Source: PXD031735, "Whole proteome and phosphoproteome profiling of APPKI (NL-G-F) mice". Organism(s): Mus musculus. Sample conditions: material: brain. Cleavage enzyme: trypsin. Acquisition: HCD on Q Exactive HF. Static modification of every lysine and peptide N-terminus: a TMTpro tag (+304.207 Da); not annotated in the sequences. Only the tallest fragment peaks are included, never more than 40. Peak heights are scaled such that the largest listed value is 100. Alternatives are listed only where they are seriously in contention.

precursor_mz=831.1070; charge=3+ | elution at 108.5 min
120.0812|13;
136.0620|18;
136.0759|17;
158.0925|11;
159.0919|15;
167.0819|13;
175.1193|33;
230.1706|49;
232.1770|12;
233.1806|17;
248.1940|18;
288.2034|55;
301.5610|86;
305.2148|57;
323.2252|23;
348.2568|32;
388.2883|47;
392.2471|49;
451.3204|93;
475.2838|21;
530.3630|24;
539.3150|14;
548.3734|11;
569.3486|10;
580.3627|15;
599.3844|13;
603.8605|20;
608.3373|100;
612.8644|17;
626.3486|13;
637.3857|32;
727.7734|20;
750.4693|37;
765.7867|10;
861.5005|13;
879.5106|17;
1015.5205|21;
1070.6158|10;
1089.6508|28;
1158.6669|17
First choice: SFS[Phospho]PKS[Phospho]PLELGEK
Estimated probability: 99%
Lower-ranked matches: none found
Modified residues: phosphorylation on S3 and phosphorylation on S6
Theoretical neutral mass: 2490.2994 Da
Precursor mass error: -0.1 ppm
Backbone bonds with an ion: 8 of 12
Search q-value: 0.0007
Species: Mus musculus
Measured neutral mass: 2490.299 Da
Order taken from the database: S3-S6, P7-L8
Assigned peaks: 451.3204 = y1 | 580.3627 = y2 | 637.3857 = y3 | 750.4693 = y4 | 879.5106 = y5 | 1089.6508 = y7 | 392.2471 = b1 | 539.3150 = b2 | 861.5005 = y5-H2O | 1158.6669 = y8-H3PO4 | 608.3373 = b3-H3PO4 | 569.3486 = b5-H3PO4^2 | 120.0812 = imm. F | 305.2148 = tag ion